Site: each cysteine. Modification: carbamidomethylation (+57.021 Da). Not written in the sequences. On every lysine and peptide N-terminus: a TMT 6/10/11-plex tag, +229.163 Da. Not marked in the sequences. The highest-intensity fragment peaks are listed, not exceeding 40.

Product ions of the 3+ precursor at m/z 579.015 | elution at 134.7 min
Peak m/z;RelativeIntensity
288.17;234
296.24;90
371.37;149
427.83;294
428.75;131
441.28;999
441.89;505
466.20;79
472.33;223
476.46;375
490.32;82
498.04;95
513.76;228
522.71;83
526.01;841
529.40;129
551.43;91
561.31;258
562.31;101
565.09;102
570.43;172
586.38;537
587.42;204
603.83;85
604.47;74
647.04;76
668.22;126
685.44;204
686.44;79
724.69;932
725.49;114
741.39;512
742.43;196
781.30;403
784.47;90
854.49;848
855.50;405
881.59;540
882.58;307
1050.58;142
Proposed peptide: VGPEELPVVGQLLR 99%
Theoretical neutral mass: 1734.0243 Da
Cleavages seen: 9 of 13
Protein: Testis-expressed protein 10 (TEX10, Q9NXF1)
Protein positions: 852-865
Taxon: Homo sapiens
Interpreted peaks: 288.17 y2 | 529.40 y4 | 586.38 y5 | 685.44 y6 | 784.47 y7 | 881.59 y8 | 441.28 y8++ | 498.04 y9++ | 741.39 b5 | 371.37 b5++ | 854.49 b6 | 427.83 b6++ | 476.46 b7++ | 1050.58 b8 | 526.01 b8++ | 603.83 b10++ | 668.22 b11++ | 724.69 b12++ | 781.30 b13++ | 466.20 b3-NH3 | 587.42 y5 13C | 686.44 y6 13C | 742.43 b5 13C | 855.50 b6 13C | 882.58 y8 13C

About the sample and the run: The specimen is from Homo sapiens. Recorded for this sample: fraction: 17. Protein cleavage by trypsin. Recorded with CID fragmentation (instrument: Orbitrap Fusion Lumos). MS2 resolution: low (0.5 m/z tolerance).